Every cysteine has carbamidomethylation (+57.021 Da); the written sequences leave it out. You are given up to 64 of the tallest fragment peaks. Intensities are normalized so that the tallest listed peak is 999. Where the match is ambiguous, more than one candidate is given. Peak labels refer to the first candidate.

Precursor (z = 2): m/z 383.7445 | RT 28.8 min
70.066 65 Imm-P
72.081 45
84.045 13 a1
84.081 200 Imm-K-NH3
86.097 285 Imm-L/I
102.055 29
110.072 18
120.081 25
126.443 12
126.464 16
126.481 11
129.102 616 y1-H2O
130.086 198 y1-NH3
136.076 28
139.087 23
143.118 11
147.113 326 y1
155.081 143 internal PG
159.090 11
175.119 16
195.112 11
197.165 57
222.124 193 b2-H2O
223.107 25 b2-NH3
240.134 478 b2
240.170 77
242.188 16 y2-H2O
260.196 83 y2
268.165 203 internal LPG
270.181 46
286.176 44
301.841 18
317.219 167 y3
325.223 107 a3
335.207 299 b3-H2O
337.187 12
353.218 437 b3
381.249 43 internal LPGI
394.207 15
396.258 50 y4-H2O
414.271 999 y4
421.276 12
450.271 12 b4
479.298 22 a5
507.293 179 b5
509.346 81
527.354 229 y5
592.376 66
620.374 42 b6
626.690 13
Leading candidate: [Gln->pyro-Glu]-QKLPGIK (confidence 99%)
Formula: C36H63N9O9
Calculated mass: 765.4749 Da
Precursor mass error: -0.6 ppm
Explained intensity: 89%
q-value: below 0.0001
Protein match: GA4 desaturase (SMACR_01528, A0A8S8ZZE0)
Residues: 153-159
Taxon: Sordaria macrospora
Neutral mass: 765.474 Da

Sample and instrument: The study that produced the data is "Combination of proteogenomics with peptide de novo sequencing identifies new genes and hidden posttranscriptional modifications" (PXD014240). The sample derives from Sordaria macrospora. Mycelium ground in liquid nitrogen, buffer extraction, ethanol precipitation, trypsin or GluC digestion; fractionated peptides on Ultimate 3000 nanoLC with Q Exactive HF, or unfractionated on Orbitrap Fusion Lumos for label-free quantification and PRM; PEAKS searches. Sample details: strain: R19027 (wild type); genotype: wild type; genome: PRJNA391581; material: mycelium; time: 7 days; medium: BMM liquid medium; method: trypsin digestion, pH 8. Protein cleavage by trypsin.